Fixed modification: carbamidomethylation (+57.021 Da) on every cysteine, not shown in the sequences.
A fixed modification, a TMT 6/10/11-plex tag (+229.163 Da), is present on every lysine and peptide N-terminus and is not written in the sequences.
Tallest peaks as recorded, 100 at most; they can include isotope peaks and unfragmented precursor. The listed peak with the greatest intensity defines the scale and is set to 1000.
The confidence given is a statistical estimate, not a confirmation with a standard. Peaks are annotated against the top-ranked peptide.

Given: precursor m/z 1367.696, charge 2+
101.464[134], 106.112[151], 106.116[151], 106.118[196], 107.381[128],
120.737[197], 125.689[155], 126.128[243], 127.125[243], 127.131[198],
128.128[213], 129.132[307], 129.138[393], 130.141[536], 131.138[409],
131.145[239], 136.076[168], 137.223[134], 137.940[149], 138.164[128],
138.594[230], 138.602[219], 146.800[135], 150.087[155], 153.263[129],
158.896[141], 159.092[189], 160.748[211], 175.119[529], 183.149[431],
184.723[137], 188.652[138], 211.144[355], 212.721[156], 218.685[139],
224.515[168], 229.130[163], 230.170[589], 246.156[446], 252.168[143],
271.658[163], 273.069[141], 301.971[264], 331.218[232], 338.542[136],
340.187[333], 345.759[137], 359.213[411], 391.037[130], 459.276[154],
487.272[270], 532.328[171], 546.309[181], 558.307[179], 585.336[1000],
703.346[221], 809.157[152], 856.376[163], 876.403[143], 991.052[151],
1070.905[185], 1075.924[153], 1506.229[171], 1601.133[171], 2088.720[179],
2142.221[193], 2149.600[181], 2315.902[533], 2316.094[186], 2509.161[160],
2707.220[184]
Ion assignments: 126.13 = tag reporter; 127.13 = tag reporter; 127.13 = tag reporter; 128.13 = tag reporter; 129.13 = tag reporter; 129.14 = tag reporter; 130.14 = tag reporter; 131.14 = tag reporter; 131.15 = tag reporter; 136.08 = imm Y; 159.09 = imm W; 175.12 = y1; 229.13 = y2-NH3; 230.17 = intact tag; 246.16 = y2; 331.22 = a1; 340.19 = internal PLE; 359.21 = b1; 459.28 = a2; 487.27 = b2; 546.31 = a3; 585.34 = y5; 703.35 = b4
Suggested sequence: EQSELGYDVIGLDWTVDPLEAR, 90%
Mods: only the fixed ones | Formula: C119[13C]4H189N28[15N]O41 | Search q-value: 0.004 | Organism: Drosophila melanogaster | Observed mass: 2733.377 Da | Order not shown by the fragments: S3-E4, L5-D17, P18-E20

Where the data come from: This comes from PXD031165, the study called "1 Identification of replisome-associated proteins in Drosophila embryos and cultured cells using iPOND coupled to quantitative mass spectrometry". The sample analysed here came from Drosophila melanogaster. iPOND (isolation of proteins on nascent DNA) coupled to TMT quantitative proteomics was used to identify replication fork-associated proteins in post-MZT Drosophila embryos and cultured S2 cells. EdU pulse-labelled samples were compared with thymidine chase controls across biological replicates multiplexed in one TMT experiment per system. Conditions of this sample: material: whole embryos; time: 3-5 h after egg laying (post-MZT); extract: iPOND streptavidin pull-down of EdU-labelled nascent chromatin; multiplexed conditions: EdU pulse and thymidine chase replicates. Peptides were produced with trypsin as the protease. Acquired with HCD fragmentation.